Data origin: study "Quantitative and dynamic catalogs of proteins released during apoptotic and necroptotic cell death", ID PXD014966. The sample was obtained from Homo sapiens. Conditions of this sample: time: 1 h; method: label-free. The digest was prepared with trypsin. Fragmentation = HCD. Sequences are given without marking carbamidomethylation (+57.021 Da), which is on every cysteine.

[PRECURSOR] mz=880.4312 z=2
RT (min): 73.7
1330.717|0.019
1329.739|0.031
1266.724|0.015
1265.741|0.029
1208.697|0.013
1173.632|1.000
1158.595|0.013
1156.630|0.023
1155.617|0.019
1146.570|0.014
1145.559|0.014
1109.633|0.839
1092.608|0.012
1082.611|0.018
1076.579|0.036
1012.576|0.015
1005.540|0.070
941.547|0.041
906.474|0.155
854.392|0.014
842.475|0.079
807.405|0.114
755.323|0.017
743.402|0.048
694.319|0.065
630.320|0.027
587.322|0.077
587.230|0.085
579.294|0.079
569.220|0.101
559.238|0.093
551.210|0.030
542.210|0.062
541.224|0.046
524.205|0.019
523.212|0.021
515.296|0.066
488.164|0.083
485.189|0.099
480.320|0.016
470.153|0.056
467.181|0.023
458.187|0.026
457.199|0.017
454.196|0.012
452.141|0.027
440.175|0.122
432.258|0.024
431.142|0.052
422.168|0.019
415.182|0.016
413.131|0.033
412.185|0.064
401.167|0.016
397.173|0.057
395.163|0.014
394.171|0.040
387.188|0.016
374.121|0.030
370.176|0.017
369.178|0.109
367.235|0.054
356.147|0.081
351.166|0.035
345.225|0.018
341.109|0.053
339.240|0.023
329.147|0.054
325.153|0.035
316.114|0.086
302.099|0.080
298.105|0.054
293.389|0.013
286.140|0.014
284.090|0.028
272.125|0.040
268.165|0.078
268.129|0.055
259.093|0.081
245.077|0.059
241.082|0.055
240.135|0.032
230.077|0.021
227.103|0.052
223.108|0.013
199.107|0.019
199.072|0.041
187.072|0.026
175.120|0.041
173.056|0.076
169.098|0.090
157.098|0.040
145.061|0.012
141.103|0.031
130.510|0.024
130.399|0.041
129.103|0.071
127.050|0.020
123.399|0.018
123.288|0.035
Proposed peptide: GDEEGVPAVVIDM(ox)SGLR - 99%
Mods: oxidation on M13
Calculated mass: 1758.8458 Da
Share of listed intensity explained: 65%
Bonds covered: 14 of 16
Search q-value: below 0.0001
Stretches of unproven order: G1-D2, G15-L16
Peak labels:
mz,ion
145.061,a2
173.056,b2
175.120,y1
268.129,internal-EGV-H2O
268.165,internal-VPA
284.090,b3-H2O
286.140,internal-EGV
298.105,internal-EEG-H2O
302.099,b3
316.114,internal-EEG
345.225,y3
367.235,internal-VPAV
374.121,internal-DEE
413.131,b4-H2O
415.182,internal-EEGV
431.142,b4
432.258,y4
470.153,b5-H2O
480.320,internal-PAVVI
488.164,b5
515.296,y5-CH4SO
559.238,a6
569.220,b6-H2O
579.294,y5
587.230,b6
587.322,y11++
630.320,y6-CH4SO
694.319,y6
743.402,y7-CH4SO
755.323,b8
807.405,y7
842.475,y8-CH4SO
854.392,b9
906.474,y8
941.547,y9-CH4SO
1005.540,y9
1012.576,y10-CH4SO
1076.579,y10
1109.633,y11-CH4SO
1155.617,y11-H2O
1156.630,y11-H2O M+1
1173.632,y11
1208.697,y12-CH4SO